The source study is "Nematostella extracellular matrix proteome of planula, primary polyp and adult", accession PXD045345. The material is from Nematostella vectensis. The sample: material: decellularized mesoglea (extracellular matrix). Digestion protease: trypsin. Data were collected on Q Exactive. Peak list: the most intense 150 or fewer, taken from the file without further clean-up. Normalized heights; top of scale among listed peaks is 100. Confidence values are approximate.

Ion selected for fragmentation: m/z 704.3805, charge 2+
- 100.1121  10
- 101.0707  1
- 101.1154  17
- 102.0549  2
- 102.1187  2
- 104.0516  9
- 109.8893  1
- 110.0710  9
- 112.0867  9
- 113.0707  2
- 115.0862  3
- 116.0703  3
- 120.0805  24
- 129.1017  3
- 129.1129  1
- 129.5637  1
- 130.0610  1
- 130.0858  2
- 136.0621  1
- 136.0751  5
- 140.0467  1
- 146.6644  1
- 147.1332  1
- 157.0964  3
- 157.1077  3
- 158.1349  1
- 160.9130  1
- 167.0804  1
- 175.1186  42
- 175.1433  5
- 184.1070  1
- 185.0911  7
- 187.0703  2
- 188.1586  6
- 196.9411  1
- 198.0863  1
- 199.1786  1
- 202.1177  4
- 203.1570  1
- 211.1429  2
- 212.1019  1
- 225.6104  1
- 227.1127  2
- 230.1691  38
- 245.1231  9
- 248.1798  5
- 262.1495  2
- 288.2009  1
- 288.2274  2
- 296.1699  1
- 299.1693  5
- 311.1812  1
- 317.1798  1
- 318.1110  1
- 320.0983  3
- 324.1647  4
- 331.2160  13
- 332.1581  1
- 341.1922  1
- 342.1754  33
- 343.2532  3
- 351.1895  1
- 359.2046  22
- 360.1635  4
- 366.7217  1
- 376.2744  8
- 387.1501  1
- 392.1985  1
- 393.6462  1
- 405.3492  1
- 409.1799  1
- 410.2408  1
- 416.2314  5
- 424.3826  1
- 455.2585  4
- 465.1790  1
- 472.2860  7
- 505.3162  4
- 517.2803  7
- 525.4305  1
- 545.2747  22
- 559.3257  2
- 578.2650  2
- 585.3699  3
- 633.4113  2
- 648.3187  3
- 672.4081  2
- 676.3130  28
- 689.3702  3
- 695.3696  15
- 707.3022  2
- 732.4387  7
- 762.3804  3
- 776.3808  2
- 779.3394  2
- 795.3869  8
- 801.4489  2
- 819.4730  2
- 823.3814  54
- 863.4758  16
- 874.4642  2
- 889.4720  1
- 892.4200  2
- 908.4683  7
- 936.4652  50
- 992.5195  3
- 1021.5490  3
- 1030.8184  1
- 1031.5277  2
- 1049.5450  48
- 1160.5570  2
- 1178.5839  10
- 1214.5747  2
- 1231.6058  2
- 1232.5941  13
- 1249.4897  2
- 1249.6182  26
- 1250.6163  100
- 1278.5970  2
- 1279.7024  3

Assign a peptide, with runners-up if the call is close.
[TMT6plex]-EGEMFLLPSR (very strong, 99%)

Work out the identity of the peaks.
102.05 immonium E, 104.05 immonium M, 112.09 immonium R-NH3, 120.08 immonium F, 129.11 immonium R, 157.10 int(PS-CO), 157.11 y1-H2O, 167.08 int(PS-H2O), 175.12 y1, 185.09 int(PS), 187.07 int(GE), 211.14 int(LP), 230.17 whole tag, 245.12 y2-NH3, 262.15 y2, 318.11 int(GEM), 331.22 a1, 341.19 y3-H2O, 342.18 y3-NH3, 359.20 y3, 366.72 y6^2, 392.20 int(MFL), 416.23 b2, 455.26 y4-NH3, 465.18 int(GEMF), 472.29 y4, 517.28 a3, 545.27 b3, 585.37 y5, 648.32 a4, 676.31 b4, 695.37 parent-H2O^2, 732.44 y6, 795.39 a5, 823.38 b5, 863.48 y7, 908.47 a6, 936.47 b6, 992.52 y8, 1021.55 a7, 1049.55 b7

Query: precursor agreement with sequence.
The mass error is +2.4 ppm, as the calculated m/z is 704.3788.

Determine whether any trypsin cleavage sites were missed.
No, none.

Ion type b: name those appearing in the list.
b2, b3, b4, b5, b6 and b7.

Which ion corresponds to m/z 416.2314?
m/z 416.2314 corresponds to b2, i.e. the first 2 residues (EG), charge 1+.